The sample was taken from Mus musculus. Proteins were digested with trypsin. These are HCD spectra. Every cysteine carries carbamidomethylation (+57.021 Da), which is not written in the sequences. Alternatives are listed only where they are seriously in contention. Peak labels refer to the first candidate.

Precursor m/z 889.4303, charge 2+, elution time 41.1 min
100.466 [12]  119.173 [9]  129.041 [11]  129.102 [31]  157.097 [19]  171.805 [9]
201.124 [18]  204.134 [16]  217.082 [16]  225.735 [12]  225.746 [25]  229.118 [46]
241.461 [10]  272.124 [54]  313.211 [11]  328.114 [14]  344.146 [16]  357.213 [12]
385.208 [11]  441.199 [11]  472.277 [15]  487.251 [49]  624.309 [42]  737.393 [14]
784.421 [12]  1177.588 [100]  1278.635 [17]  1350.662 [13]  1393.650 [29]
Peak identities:
* 204.134 = y2
* 487.251 = y5
* 624.309 = y6
* 737.393 = y7
* 1177.588 = y11
* 1278.635 = y12
* 1393.650 = y13
* 157.097 = b1
* 272.124 = b2
* 385.208 = b3
* 129.102 = a1
* 357.213 = a3
* 201.124 = DI-CO internal
* 217.082 = DT internal
* 229.118 = DI internal
* 344.146 = DID internal
* 441.199 = PDID internal
Possible peptides:
1) (carb)-LDIDTPDIDIHGPEGK (80%)
Precursor neutral mass: 1776.846 Da